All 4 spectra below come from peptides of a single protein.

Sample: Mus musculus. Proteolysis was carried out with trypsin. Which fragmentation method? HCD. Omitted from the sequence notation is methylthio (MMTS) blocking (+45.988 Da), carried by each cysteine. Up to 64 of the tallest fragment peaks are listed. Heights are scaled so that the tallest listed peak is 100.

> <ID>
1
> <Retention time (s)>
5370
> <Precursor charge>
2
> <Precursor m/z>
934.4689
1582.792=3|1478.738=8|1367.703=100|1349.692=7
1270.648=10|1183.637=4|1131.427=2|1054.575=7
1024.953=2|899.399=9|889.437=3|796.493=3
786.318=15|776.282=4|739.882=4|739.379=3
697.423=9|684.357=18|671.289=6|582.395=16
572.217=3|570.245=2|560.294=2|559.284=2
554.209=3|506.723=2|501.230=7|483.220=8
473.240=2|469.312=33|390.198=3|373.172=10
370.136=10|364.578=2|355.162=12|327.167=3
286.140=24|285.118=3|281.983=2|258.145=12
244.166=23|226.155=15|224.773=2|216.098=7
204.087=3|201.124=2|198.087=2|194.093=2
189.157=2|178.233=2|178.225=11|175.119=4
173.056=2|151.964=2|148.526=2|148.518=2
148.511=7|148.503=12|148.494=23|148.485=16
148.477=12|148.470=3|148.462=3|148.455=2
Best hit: N(+0.98)GLSQPSEEEVDIPKPK [confident]
Ions assigned: [(173.056, "b2"), (198.087, "internal SQ-H2O"), (201.124, "internal LS"), (216.098, "internal SQ"), (226.155, "y2-H2O"), (244.166, "y2"), (258.145, "a3"), (286.140, "b3"), (355.162, "b4-H2O"), (373.172, "b4"), (469.312, "y4"), (483.220, "b5-H2O"), (501.230, "b5"), (572.217, "internal PSEEE"), (582.395, "y5"), (671.289, "internal PSEEEV"), (684.357, "y12++"), (697.423, "y6"), (739.379, "y13-H2O++"), (739.882, "y13-H2O++ 13C"), (796.493, "y7"), (1054.575, "y9"), (1270.648, "y11"), (1349.692, "y12-H2O"), (1367.703, "y12"), (1478.738, "y13-NH3"), (1582.792, "y14")]

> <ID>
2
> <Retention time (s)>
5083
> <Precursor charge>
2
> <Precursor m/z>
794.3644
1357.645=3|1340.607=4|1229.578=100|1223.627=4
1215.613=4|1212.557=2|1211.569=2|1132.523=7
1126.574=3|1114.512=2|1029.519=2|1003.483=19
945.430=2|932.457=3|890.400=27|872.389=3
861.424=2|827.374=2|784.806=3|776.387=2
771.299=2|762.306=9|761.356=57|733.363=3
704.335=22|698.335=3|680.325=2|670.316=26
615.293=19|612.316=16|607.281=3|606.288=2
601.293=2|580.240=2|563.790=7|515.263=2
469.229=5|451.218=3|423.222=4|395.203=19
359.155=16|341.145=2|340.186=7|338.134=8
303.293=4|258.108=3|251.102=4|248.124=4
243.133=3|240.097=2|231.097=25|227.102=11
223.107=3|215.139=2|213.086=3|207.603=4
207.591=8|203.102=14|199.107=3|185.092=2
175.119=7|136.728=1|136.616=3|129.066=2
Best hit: TEQPELEGPPDGYR [confident]
Ions assigned: [(175.119, "y1"), (199.107, "internal PE-CO"), (203.102, "a2"), (213.086, "b2-H2O"), (215.139, "internal EL-CO"), (227.102, "internal PE"), (231.097, "b2"), (240.097, "internal EQ-H2O"), (243.133, "internal EL"), (258.108, "internal EQ"), (340.186, "internal PEL"), (341.145, "b3-H2O"), (359.155, "b3"), (395.203, "y3"), (469.229, "internal PELE"), (606.288, "y11-H2O++"), (607.281, "y5"), (615.293, "y11++"), (670.316, "y12-H2O++"), (680.325, "b6-H2O"), (698.335, "b6"), (704.335, "y6"), (761.356, "y7"), (827.374, "b7"), (872.389, "y8-H2O"), (890.400, "y8"), (1003.483, "y9"), (1114.512, "y10-H2O"), (1132.523, "y10"), (1211.569, "y11-H2O"), (1212.557, "y11-NH3"), (1229.578, "y11"), (1340.607, "y12-NH3"), (1357.645, "y12")]

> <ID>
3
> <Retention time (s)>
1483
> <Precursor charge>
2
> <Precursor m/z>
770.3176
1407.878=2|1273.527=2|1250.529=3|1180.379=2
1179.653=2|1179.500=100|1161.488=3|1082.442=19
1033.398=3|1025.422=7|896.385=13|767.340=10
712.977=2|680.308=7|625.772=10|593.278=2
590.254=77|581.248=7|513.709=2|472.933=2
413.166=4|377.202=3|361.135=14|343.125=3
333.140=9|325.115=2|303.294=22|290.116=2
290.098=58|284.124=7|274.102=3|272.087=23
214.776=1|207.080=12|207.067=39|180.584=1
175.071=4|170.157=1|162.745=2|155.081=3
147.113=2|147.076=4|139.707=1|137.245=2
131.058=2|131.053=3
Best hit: SSDAPGEESSSETEK [confident]
Ions assigned: [(147.076, "a2"), (147.113, "y1"), (155.081, "internal PG"), (175.071, "b2"), (272.087, "b3-H2O"), (274.102, "internal SDA"), (284.124, "internal DAP"), (290.098, "b3"), (333.140, "a4"), (343.125, "b4-H2O"), (361.135, "b4"), (377.202, "y3"), (413.166, "internal PGEE"), (581.248, "y11-H2O++"), (590.254, "y11++"), (593.278, "y5"), (625.772, "y12++"), (680.308, "y6"), (767.340, "y7"), (896.385, "y8"), (1025.422, "y9"), (1082.442, "y10"), (1161.488, "y11-H2O"), (1179.500, "y11"), (1250.529, "y12")]

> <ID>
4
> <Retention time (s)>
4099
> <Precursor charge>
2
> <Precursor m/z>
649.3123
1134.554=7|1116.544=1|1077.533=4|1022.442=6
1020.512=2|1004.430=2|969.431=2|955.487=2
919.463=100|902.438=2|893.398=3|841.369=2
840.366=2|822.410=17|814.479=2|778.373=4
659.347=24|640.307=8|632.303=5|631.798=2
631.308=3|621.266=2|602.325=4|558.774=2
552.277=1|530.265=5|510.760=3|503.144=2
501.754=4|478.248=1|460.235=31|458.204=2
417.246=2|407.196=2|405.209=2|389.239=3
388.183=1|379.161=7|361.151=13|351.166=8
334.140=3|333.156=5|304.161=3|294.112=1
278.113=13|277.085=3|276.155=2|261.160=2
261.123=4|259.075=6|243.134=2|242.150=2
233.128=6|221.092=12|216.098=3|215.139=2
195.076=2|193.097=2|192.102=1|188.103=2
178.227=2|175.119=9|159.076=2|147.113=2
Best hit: YGGTPYGGQIER [confident]
Ions assigned: [(159.076, "internal GT"), (175.119, "y1"), (193.097, "a2"), (215.139, "internal IE-CO"), (216.098, "internal GGT"), (221.092, "b2"), (233.128, "internal PY-CO"), (242.150, "internal QI"), (243.134, "internal IE"), (261.123, "internal PY"), (278.113, "b3"), (304.161, "y2"), (351.166, "a4"), (361.151, "b4-H2O"), (379.161, "b4"), (417.246, "y3"), (458.204, "b5-H2O"), (460.235, "y8++"), (501.754, "y9-H2O++"), (510.760, "y9++"), (530.265, "y10-H2O++"), (558.774, "y11-H2O++"), (602.325, "y5"), (621.266, "b6-H2O"), (640.307, "prec-H2O++"), (659.347, "y6"), (822.410, "y7"), (902.438, "y8-NH3"), (919.463, "y8"), (1020.512, "y9"), (1077.533, "y10"), (1116.544, "y11-H2O"), (1134.554, "y11")]

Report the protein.
Nucleolar RNA helicase 2 (Ddx21, Q9JIK5).

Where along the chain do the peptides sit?
NGLSQPSEEEVDIPKPK (186-202), SSDAPGEESSSETEK (235-249), YGGTPYGGQIER (365-376), TEQPELEGPPDGYR (781-794).

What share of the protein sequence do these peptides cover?
Sequence coverage is 7% (58 of 851 residues).